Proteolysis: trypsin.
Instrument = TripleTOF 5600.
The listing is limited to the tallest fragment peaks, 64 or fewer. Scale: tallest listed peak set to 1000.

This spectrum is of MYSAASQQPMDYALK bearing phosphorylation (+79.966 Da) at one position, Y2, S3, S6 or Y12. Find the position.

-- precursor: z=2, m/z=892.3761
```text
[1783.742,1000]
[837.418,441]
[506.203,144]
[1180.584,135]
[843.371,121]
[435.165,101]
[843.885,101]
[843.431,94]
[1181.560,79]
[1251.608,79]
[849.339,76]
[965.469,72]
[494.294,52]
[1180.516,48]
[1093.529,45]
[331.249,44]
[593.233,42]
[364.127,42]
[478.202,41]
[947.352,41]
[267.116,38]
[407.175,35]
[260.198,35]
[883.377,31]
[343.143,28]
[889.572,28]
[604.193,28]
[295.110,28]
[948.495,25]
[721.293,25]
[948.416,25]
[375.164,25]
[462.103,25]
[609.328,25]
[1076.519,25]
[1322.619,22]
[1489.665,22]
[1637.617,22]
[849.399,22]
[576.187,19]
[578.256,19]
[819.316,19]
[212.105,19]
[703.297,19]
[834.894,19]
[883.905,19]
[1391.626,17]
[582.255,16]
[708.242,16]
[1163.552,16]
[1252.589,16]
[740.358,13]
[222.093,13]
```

Site = S3; peptide = MYS[+79.9663]AASQQPMDYALK. Checked against b2+ at 295.110 and y13+ at 1489.665: S3 fits, no fit for Y2. Evidence: b5+ at 604.193, y10+ at 1180.584 and y11+ at 1251.608. Fits S3. Does not fit S6. Take y7+ at 837.418, y10+ at 1180.584 and y11+ at 1251.608: this evidence fits S3 and not Y12.

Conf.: very strong, 99%
What each peak is: 260.198 = y2+; 267.116 = a2+; 295.110 = b2+; 364.127 = b3-H3PO4+; 435.165 = b4-H3PO4+; 462.103 = b3+; 494.294 = y4+; 506.203 = b5-H3PO4+; 576.187 = a5+; 593.233 = b6-H3PO4+; 604.193 = b5+; 609.328 = y5+; 721.293 = b7-H3PO4+; 740.358 = y6+; 837.418 = y7+; 843.371 = precursor-H3PO4++; 883.377 = precursor-H2O++; 947.352 = b8+; 965.469 = y8+; 1076.519 = y9-NH3+; 1093.529 = y9+; 1163.552 = y10-NH3+; 1180.584 = y10+; 1251.608 = y11+; 1322.619 = y12+; 1489.665 = y13+; 1637.617 = b14+; 1783.742 = precursor+